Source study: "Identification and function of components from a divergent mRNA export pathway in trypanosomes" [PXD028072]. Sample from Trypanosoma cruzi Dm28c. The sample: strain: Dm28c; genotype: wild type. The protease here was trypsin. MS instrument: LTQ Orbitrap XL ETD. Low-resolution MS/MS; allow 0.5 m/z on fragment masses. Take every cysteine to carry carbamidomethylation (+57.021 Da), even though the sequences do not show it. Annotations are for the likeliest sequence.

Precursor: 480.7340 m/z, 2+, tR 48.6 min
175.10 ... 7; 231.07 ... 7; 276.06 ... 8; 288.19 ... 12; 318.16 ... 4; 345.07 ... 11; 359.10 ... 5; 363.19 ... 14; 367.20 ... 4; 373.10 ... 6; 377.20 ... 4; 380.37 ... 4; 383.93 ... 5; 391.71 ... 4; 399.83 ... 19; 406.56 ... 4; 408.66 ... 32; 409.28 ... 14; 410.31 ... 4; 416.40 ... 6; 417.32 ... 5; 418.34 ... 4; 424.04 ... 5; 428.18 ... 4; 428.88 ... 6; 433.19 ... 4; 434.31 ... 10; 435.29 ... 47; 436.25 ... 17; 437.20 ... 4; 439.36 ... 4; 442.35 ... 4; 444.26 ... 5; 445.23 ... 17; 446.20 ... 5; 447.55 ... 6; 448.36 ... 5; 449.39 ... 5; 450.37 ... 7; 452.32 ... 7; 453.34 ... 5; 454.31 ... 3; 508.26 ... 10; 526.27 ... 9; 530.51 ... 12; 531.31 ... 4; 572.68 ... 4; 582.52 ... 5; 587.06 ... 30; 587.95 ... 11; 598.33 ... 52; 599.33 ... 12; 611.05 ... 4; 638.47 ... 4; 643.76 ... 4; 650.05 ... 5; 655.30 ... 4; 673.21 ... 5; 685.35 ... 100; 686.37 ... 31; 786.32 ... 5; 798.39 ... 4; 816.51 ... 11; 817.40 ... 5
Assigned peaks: y1 +R 175.10, y2 +L 288.19, y3 +F 435.29, y4 +Y 598.33, y5 +S 685.35, y6 +M 816.51, y6++ 408.66, b3 +SGM 276.06, b4 +S 363.19, b5 +Y 526.27, b6 +F 673.21, b7 +L 786.32, y6-H2O 798.39, y6-H2O++ 399.83, b4-H2O 345.07, b5-H2O 508.26, b6-H2O 655.30, y3 M+1 436.25, y4 M+1 599.33, y5 M+1 686.37, y6 M+1 817.40
Proposed peptides: {"SGMSYFLR": 0.99}
Theoretical neutral mass: 959.4535 Da
Precursor error: -0.0 ppm
Share of listed intensity explained: 61%
Backbone bonds with an ion: 6 of 7
Protein: Uncharacterized protein (TCDM_04545, V5B0R0)
Protein's organism: Trypanosoma cruzi
Measured neutral mass: 959.453 Da
Order not shown by the fragments: S1-G2